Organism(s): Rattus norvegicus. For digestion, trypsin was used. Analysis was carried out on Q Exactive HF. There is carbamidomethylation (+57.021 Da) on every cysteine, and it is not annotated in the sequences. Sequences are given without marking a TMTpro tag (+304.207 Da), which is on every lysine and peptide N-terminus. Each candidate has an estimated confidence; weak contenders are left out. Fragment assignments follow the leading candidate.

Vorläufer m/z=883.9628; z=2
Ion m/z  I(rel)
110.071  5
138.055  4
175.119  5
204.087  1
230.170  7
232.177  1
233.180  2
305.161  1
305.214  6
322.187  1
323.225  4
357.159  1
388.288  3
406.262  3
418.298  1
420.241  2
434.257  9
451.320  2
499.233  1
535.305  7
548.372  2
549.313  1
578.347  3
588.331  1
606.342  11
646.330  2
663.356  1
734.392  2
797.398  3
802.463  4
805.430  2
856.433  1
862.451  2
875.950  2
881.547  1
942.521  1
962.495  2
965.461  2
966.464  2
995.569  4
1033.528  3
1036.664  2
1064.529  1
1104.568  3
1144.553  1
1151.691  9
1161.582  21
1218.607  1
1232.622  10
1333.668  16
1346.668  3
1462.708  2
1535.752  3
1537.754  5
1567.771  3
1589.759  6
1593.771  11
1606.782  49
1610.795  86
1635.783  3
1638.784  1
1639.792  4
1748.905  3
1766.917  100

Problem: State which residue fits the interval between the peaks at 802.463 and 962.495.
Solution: Difference 160.032, in line with cysteine (C) with carbamidomethylation (residue mass 160.031).

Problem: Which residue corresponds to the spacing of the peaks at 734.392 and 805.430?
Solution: The match is alanine (A): gap 71.038, residue mass 71.037.

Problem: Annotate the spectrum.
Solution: y1 = 175.12, y2 = 322.19, y4 = 549.31, y5 = 663.36, y6 = 734.39, y7 = 805.43, y8 = 965.46, y9 = 1064.53, y10 = 1161.58, y11 = 1232.62, y12 = 1333.67, b1 = 434.26, b2 = 535.31, b3 = 606.34, b5 = 802.46, b6 = 962.50, b7 = 1033.53, b8 = 1104.57, b9 = 1218.61, b10 = 1346.67, y2-NH3 = 305.16, y5-NH3 = 646.33, y10-NH3 = 1144.55, b3-H2O = 588.33, a1 = 406.26, a3 = 578.35, p = 1766.92, int PVC = 357.16, int PVCAA = 499.23, cleaved tag = 305.21, y8 iso1 = 966.46

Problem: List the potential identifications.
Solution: ETAPVCAANQVFR (confidence 99%)

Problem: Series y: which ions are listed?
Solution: y1, y2, y4, y5, y6, y7, y8, y9, y10, y11 and y12.

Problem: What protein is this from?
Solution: Nuclear protein MDM1 (Mdm1, Q5PQN4), residues 205 to 217; number of other genes with the same peptide: 1.